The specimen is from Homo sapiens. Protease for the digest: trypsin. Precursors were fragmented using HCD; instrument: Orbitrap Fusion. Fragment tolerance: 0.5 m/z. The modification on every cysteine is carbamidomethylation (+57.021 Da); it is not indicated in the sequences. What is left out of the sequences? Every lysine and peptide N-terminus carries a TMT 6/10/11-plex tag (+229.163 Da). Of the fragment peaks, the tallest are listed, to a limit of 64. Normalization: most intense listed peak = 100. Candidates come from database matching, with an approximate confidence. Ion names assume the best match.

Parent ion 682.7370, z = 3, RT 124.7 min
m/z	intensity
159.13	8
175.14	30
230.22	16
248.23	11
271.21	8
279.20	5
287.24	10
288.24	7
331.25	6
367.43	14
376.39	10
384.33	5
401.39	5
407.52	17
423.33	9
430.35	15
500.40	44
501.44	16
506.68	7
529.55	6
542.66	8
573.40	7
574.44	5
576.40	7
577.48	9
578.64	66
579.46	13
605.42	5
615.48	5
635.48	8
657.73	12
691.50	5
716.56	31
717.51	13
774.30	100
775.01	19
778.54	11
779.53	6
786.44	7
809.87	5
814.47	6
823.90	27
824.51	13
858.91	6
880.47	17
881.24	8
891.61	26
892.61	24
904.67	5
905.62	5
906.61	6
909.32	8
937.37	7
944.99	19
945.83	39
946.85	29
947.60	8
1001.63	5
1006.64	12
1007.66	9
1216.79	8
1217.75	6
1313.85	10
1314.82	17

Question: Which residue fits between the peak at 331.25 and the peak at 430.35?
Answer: The interval measures 99.10 and matches valine (V), residue mass 99.07.

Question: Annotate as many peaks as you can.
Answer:
ion	m/z
y1	175.14
y3	401.39
y4	500.40
y5	615.48
y6	778.54
y7	891.61
y8	1006.64
y10	1216.79
y11	1313.85
y11++	657.73
b1	331.25
b2	430.35
b3	577.48
b4++	367.43
b8++	578.64
b10++	716.56
b11++	774.30
b12++	823.90
b13++	880.47
y2-NH3	271.21
y3-NH3	384.33
b12-H2O++	814.47
y4 iso1	501.44
y6 iso1	779.53
y8 iso1	1007.66
y10 iso1	1217.75

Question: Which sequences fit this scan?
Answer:
- TVFRPPLDIYDVLIR [99%]

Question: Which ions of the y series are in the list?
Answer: y1, y3, y4, y5, y6, y7, y8, y10 and y11.

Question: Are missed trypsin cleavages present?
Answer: None.

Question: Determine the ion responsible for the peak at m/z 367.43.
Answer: The ion observed at m/z 367.43 is b4++. It represents the first 4 residues (TVFR), charge 2+.